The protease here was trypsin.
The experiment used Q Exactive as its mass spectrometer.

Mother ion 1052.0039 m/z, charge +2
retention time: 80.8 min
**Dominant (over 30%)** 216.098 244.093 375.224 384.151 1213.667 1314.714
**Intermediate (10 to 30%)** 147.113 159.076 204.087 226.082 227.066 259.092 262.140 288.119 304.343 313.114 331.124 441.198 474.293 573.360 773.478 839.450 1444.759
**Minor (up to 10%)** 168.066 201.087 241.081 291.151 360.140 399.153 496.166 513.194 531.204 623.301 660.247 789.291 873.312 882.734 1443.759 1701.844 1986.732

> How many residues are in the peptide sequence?
Number of residues: 19.

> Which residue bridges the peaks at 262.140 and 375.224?
It works out to 113.084, which fits leucine or isoleucine (L/I) (residue mass 113.084).

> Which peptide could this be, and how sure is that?
NESAEEETPLDDSLVVLDK (99%)

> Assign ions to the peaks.
y11 at 1213.667; b2 at 244.093; y3 at 375.224; y12 at 1314.714; b4-H2O at 384.151; a2 at 216.098; b3-H2O at 313.114; y4 at 474.293; b2-H2O at 226.082; internal-PLDD at 441.198; y2 at 262.140; internal-SA at 159.076; internal-EE at 259.092; y5 at 573.360; y1 at 147.113; b3 at 331.124; y13 13C at 1444.759; y7 at 773.478; b2-NH3 at 227.066; internal-ESA at 288.119; y13 at 1443.759; y15 at 1701.844; b5 at 531.204; b6 at 660.247; internal-EE-H2O at 241.081; internal-EET at 360.140; b5-H2O at 513.194; internal-AE at 201.087; b7 at 789.291; b8-NH3 at 873.312

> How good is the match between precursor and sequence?
The computed m/z is 1052.0024; the error is therefore +1.4 ppm.

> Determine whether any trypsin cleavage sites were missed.
Zero.

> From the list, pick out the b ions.
b2, b3, b5, b6 and b7.